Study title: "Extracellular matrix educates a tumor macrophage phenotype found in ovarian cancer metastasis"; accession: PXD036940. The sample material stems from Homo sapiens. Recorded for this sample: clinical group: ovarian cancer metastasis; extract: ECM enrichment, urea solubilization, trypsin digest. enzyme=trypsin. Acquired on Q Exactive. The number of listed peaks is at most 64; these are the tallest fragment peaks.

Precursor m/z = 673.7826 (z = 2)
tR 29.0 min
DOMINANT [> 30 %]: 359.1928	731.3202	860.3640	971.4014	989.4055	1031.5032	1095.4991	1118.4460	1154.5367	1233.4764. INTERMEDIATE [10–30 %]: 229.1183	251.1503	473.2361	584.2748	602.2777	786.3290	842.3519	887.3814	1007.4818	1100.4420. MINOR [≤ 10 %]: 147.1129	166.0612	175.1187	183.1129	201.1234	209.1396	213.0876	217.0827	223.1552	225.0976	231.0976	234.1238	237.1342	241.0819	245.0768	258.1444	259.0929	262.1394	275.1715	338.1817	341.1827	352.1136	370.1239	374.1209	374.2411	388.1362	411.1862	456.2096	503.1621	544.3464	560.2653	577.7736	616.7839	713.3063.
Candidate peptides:
1) LDEEEEENPDK - confident
PTMs: none | From protein: Plasma membrane calcium-transporting ATPase 4 (ATP2B4, P23634) | Species: Homo sapiens | Neutral mass: 1345.551 Da | Peptide ends: one end was not made by the enzyme
Peak assignments: 147.1129 -> y1 | 262.1394 -> y2 | 359.1928 -> y3 | 473.2361 -> y4 | 602.2777 -> y5 | 731.3202 -> y6 | 860.3640 -> y7 | 989.4055 -> y8 | 1118.4460 -> y9 | 1233.4764 -> y10 | 229.1183 -> b2 | 341.1827 -> y3-H2O | 456.2096 -> y4-NH3 | 713.3063 -> y6-H2O | 842.3519 -> y7-H2O | 971.4014 -> y8-H2O | 1100.4420 -> y9-H2O | 201.1234 -> a2 | 213.0876 -> int PD | 217.0827 -> int DE-CO | 231.0976 -> int EE-CO | 241.0819 -> int EE-H2O | 245.0768 -> int DE | 259.0929 -> int EE | 370.1239 -> int EEE-H2O | 374.1209 -> int DEE | 388.1362 -> int EEE | 503.1621 -> int DEEE